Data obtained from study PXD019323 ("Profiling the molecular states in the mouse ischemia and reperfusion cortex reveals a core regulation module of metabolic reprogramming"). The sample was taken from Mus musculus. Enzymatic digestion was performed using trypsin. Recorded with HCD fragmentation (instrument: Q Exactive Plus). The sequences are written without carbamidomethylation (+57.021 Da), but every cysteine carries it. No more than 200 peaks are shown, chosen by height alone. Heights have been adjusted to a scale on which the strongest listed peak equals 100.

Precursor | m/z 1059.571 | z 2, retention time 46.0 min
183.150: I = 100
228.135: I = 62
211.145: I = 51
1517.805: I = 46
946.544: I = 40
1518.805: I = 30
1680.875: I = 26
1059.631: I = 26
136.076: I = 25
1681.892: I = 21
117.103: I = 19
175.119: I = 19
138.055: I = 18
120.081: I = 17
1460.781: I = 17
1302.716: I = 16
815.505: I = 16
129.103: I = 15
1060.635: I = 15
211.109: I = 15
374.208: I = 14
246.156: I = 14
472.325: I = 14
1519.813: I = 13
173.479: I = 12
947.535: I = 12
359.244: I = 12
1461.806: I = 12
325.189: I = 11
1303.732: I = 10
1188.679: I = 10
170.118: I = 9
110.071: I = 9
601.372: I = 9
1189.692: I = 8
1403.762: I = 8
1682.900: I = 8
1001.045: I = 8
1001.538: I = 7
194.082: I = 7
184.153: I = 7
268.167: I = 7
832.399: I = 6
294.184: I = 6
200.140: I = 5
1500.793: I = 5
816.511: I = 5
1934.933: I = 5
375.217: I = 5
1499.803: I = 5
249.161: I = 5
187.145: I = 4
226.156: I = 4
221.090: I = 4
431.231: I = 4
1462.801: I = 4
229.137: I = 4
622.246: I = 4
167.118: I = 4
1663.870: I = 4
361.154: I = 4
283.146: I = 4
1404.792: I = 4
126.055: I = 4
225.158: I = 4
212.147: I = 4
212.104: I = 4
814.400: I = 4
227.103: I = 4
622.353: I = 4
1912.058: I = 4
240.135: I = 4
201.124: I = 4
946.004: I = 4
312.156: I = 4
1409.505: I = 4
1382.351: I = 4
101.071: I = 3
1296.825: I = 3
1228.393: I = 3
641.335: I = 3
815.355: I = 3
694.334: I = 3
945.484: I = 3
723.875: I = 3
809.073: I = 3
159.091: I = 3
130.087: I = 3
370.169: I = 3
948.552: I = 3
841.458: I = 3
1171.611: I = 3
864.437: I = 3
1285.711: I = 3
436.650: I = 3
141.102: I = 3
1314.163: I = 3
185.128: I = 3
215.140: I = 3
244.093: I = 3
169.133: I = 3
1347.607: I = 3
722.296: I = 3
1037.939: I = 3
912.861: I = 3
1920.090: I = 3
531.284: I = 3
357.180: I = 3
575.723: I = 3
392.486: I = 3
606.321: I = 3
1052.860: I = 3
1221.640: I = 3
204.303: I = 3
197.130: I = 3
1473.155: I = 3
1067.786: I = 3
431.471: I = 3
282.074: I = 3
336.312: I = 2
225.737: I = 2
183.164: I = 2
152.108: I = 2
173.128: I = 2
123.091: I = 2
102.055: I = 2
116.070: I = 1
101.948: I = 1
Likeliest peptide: VQPIYGGTNEIMK(+86.04)ELIAR
How sure: very likely
Theoretical neutral mass: 2117.1191 Da
Intensity explained: 61%
Bond coverage: 15 of 17
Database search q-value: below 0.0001
From protein: Long-chain specific acyl-CoA dehydrogenase, mitochondrial (Acadl, P51174)
Position in protein: 407-424
Organism: Mus musculus
Measured neutral mass: 2117.127 Da
Residues the ladder does not order: V1-Q2, E10-I11
Fragment assignments: internal PI-CO 183.150, b2 228.135, internal PI 211.145, y13 1517.805, y7 946.544, y13 13C 1518.805, y14 1680.875, immonium Y 136.076, y14 13C 1681.892, y1 175.119, y12 1460.781, y10 1302.716, y6 815.505, b2-NH3 211.109, internal PIY 374.208, y2 246.156, y4 472.325, y13 13C2 1519.813, y3 359.244, b3 325.189, y9 1188.679, y5 601.372, y9 13C 1189.692, y11 1403.762, y14 13C2 1682.900, y17-H2O^2+ 1001.045, y17-H2O^2+ 13C 1001.538, internal PI-CO 13C 184.153, a2 200.140, y13-NH3 1500.793, y6 13C 816.511, y13-H2O 1499.803, internal PIYG 431.231, b2 13C 229.137, internal PI 13C 212.147, y16^2+ 946.004, immonium Q 101.071, b6-NH3 641.335, internal IA 185.128, internal NE 244.093, internal NEI 357.180, immonium E 102.055